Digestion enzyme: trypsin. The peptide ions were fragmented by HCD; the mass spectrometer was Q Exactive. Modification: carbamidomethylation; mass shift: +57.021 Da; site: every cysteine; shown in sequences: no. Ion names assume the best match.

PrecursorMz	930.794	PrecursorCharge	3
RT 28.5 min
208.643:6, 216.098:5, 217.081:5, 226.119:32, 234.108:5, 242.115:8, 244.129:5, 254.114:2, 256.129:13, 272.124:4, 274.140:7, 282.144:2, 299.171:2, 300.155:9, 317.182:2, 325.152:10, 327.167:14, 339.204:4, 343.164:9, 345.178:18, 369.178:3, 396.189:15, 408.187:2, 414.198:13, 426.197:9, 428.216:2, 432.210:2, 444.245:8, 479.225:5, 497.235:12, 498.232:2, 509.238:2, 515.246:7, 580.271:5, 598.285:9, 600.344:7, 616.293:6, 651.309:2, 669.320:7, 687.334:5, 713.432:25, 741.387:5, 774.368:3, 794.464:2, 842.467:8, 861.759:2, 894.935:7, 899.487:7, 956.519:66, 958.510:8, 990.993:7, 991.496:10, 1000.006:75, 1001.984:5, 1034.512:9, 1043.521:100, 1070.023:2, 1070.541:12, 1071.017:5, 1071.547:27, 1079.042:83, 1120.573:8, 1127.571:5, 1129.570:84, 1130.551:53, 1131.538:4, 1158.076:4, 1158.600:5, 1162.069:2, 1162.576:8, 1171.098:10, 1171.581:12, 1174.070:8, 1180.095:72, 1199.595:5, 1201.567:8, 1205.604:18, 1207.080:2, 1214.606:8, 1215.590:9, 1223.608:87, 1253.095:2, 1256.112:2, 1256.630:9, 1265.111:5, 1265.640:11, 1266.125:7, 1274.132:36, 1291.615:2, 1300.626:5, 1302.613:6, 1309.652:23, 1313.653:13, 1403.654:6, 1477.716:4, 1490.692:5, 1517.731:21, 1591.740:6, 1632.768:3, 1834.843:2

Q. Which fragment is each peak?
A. 234.108 y_2, 444.245 y_4, 600.344 y_5, 713.432 y_6, 842.467 y_7, 899.487 y_8, 956.519 y_9, 1071.547 y_10, 1199.595 y_11, 1256.630 y_12, 1313.653 y_13, 1517.731 y_15, 1632.768 y_16, 894.935 y_17²⁺, 1000.006 y_19²⁺, 1043.521 y_20²⁺, 1079.042 y_21²⁺, 1129.570 y_22²⁺, 1180.095 y_23²⁺, 1223.608 y_24²⁺, 1274.132 y_25²⁺, 1309.652 y_26²⁺, 244.129 b_3, 345.178 b_4, 432.210 b_5, 1158.600 b_12, 1477.716 b_15, 1591.740 b_17, 1834.843 b_19, 1174.070 b_24²⁺, 216.098 y_2-H2O, 217.081 y_2-NH3, 990.993 y_19-H2O²⁺, 991.496 y_19-NH3²⁺, 1034.512 y_20-H2O²⁺, 1070.023 y_21-H2O²⁺, 1070.541 y_21-NH3²⁺, 1120.573 y_22-H2O²⁺, 1171.098 y_23-H2O²⁺, 1171.581 y_23-NH3²⁺, 1214.606 y_24-H2O²⁺, 1265.111 y_25-H2O²⁺, 1300.626 y_26-H2O²⁺, 226.119 b_3-H2O, 327.167 b_4-H2O, 414.198 b_5-H2O, 515.246 b_6-H2O, 616.293 b_7-H2O, 687.334 b_8-H2O, 774.368 b_9-H2O, 317.182 a_4, 256.129 int. ASP, 274.140 int. TAT, 282.144 int. GEL-H2O, 300.155 int. GEL, 339.204 int. PLQ

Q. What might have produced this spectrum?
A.
#1 ATATSTTASPLRDGFGGQDGGELRPLQS - very high